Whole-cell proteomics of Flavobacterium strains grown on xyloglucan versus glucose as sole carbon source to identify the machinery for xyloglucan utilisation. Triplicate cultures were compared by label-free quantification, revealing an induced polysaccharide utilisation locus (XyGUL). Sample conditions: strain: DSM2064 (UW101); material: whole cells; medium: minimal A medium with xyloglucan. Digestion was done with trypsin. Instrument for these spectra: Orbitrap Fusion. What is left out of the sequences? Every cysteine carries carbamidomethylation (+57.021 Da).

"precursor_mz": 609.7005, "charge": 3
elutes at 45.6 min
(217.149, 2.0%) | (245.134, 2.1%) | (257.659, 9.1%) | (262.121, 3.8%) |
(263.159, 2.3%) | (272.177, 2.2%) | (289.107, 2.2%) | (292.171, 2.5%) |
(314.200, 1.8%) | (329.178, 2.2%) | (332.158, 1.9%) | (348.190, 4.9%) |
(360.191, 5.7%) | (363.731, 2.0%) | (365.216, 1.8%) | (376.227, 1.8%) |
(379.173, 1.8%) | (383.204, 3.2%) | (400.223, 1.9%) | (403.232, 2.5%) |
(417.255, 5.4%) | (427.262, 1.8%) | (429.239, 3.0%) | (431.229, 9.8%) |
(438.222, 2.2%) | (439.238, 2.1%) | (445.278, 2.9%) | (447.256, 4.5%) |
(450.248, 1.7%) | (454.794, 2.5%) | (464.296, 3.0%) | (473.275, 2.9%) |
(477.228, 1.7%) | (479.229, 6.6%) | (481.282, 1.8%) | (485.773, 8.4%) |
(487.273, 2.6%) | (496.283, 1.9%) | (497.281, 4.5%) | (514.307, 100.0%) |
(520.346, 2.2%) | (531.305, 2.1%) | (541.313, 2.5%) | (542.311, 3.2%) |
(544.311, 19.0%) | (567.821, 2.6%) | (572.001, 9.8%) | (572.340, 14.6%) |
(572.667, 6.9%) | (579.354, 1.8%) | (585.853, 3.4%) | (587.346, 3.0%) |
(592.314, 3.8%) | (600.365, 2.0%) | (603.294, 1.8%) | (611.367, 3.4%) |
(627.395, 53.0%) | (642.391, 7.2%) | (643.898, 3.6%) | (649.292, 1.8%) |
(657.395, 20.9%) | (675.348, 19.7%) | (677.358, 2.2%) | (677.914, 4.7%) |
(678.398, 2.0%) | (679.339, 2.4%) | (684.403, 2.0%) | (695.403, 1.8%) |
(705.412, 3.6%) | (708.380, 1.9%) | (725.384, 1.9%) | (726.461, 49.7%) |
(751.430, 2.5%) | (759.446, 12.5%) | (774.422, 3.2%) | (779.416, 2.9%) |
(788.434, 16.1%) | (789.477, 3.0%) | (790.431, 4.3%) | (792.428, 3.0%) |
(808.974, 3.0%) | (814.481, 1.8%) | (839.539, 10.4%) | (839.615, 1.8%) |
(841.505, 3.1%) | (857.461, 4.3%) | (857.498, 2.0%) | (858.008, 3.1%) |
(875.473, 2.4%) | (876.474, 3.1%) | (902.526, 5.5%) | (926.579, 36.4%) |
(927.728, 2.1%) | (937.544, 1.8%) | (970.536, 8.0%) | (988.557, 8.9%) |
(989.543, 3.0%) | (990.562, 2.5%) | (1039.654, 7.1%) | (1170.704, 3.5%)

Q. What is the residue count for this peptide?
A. Number of residues: 16.

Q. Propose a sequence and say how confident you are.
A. LPVYAIMISLVIPNKR
How sure: very high, 99%

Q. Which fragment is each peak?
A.
ion	m/z
y4^2+	257.66
y5^2+	314.20
YAI internal	348.19
PVY internal	360.19
y6^2+	363.73
y3-NH3	400.22
y3	417.26
PVYA internal	431.23
a4	445.28
VYAI internal	447.26
y8-H2O^2+	454.79
b4	473.28
YAIM internal	479.23
y4-NH3	497.28
y4	514.31
b5	544.31
y15^3+	572.00
y15^3+ isotope	572.34
y10^2+	585.85
y5	627.40
y11^2+	642.39
b6	657.40
PVYAIM internal	675.35
y12^2+	677.91
y6	726.46
y13^2+	759.45
b7	788.43
y14^2+	808.97
y7	839.54
y15^2+	857.50
y8	926.58
b9-H2O	970.54
b9	988.56
y9	1039.65
y10	1170.70